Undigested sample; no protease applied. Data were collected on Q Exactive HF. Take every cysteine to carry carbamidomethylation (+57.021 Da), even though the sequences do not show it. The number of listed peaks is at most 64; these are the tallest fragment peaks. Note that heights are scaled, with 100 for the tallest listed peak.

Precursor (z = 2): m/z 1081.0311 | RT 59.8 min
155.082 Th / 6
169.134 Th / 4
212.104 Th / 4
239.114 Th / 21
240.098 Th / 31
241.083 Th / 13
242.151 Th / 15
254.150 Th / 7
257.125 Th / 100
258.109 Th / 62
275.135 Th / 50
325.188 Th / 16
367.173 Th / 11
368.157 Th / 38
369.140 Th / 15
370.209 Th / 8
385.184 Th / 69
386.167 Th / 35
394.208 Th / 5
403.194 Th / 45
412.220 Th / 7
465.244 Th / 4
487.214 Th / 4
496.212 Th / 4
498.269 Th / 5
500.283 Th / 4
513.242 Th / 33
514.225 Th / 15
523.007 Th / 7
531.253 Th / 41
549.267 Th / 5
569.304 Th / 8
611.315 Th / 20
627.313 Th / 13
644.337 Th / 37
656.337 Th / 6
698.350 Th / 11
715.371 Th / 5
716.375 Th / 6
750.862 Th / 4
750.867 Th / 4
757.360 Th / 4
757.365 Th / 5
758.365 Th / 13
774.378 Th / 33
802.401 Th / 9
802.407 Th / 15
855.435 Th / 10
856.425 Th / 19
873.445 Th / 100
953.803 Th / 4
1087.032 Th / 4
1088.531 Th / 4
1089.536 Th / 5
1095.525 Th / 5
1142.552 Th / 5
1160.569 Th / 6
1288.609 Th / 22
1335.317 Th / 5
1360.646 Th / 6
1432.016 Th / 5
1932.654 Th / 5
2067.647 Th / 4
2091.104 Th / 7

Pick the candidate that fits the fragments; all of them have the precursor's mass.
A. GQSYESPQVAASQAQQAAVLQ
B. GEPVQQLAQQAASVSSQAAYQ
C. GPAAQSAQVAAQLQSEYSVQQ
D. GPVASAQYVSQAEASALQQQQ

The answer is D.

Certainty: 0.99
Assignments:
y2: 275.135
y3: 403.194
y4: 531.253
y5: 644.337
y6: 715.371
y7: 802.407
b2: 155.082
b3: 254.150
b4: 325.188
b5: 412.220
b7: 611.315
b8: 774.378
b9: 873.445
b11: 1088.531
b13: 1288.609
y2-H2O: 257.125
y2-NH3: 258.109
y3-H2O: 385.184
y3-NH3: 386.167
y4-H2O: 513.242
y4-NH3: 514.225
y5-NH3: 627.313
y6-NH3: 698.350
b5-H2O: 394.208
b6-H2O: 465.244
b8-NH3: 757.360
b9-H2O: 855.435
b9-NH3: 856.425
b12-NH3: 1142.552
internal LQ: 242.151
internal LQQ: 370.209
internal LQQQ: 498.269
b11 13C: 1089.536